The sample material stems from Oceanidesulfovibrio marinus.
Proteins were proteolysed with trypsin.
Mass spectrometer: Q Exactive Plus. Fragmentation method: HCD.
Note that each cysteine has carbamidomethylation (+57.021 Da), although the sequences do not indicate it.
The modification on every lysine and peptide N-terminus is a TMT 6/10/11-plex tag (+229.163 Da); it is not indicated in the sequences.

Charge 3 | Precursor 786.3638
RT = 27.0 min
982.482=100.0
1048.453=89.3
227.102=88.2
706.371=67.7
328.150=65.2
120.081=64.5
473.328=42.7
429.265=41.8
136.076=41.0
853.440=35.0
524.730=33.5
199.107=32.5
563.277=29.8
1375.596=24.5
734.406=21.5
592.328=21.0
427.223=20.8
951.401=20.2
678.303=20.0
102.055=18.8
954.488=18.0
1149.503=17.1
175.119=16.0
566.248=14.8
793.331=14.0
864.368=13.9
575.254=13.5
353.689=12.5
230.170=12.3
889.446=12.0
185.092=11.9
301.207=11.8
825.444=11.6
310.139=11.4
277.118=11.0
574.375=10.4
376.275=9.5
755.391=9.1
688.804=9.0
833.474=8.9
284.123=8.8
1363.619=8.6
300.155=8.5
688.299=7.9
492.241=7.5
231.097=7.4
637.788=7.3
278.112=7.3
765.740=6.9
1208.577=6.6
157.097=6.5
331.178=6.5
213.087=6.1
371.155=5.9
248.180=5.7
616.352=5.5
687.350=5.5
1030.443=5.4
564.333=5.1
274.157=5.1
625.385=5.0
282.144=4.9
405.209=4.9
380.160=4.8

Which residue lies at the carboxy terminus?
Arginine (R).

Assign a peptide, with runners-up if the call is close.
AQYNFEPETPSADDASTER [99%]

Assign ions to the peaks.
102.055 E immonium, 120.081 F immonium, 136.076 Y immonium, 157.097 int PS-28, 175.119 y1, 185.092 int PS, 199.107 int TP, 213.087 int ET-18, 227.102 int EP, 230.170 tag ion, 231.097 int ET, 277.118 int FE, 278.112 int YN, 282.144 y5^2+, 301.207 b1, 310.139 int PET-18, 328.150 int PET, 371.155 int PSAD, 405.209 y3, 429.265 b2, 492.241 y4, 524.730 y10^2+, 563.277 y5, 564.333 a3, 566.248 y11-18^2+, 575.254 y11^2+, 592.328 b3, 678.303 y6, 688.299 y13^2+, 688.804 y13^2+ isotope, 706.371 b4, 793.331 y7, 825.444 a5, 853.440 b5, 864.368 y8, 951.401 y9, 954.488 a6, 982.482 b6, 1030.443 y10-18, 1048.453 y10, 1149.503 y11, 1208.577 b8, 1375.596 y13

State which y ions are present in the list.
y1, y3, y4, y5, y6, y7, y8, y9, y10, y11 and y13.

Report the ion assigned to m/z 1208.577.
At m/z 1208.577: b8, corresponding to the first 8 residues (AQYNFEPE), charge 1+.

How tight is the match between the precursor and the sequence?
Theoretical m/z 786.3625; mass error +1.6 ppm.

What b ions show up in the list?
b1, b2, b3, b4, b5, b6 and b8.